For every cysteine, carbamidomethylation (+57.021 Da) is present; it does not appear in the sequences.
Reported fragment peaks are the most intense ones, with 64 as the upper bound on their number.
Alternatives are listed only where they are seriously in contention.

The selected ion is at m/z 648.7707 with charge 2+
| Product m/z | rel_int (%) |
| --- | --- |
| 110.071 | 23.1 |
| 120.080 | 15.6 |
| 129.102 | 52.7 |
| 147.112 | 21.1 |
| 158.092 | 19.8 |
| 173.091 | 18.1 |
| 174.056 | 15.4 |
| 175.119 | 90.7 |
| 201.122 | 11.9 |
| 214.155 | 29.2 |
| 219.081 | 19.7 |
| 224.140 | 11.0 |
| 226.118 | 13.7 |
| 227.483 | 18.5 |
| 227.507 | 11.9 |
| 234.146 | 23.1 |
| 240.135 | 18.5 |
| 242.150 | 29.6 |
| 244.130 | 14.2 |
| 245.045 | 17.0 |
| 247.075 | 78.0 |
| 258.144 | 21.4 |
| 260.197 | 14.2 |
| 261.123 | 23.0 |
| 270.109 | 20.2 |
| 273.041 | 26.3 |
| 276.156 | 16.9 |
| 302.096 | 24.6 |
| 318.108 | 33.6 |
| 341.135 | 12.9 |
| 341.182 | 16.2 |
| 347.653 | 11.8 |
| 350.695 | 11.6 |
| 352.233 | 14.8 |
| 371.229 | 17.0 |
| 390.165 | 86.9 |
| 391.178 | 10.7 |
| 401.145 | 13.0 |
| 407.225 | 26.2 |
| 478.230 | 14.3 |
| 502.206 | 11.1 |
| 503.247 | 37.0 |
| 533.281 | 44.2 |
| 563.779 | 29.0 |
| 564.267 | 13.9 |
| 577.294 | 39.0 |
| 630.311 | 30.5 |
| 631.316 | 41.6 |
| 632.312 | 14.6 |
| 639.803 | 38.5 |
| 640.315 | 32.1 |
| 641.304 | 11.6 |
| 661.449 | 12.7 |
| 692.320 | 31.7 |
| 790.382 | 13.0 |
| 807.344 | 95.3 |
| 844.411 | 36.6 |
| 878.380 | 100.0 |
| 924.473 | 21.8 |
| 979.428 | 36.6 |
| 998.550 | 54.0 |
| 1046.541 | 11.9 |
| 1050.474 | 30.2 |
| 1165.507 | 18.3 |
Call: MDATAN[+0.9840]DVTSDR
Confidence: secure, 99%
Molecular formula: C49H81N15O24S
Calculated mass: 1295.5300 Da
Precursor error: -2.4 ppm
Cleavages seen: 9 of 11
Species: Bos taurus
Observed mass: 1295.527 Da
Fragment annotation:
175.12 → y_1
478.23 → y_4
577.29 → y_5
692.32 → y_6
807.34 → y_7
878.38 → y_8
979.43 → y_9
1050.47 → y_10
1165.51 → y_11
247.08 → b_2
318.11 → b_3
158.09 → y_1-NH3
401.15 → b_4-H2O
219.08 → a_2
226.12 → ATA-H2O internal
244.13 → ATA internal
302.10 → AN[+0.9840]D internal

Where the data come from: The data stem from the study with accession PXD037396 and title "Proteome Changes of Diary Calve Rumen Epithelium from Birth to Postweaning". Sample organism: Bos taurus. Conditions of this sample: strain: Holstein; material: rumen epithelium. Peptides were generated by digestion with trypsin. Fragmentation: HCD; instrument: Q Exactive HF.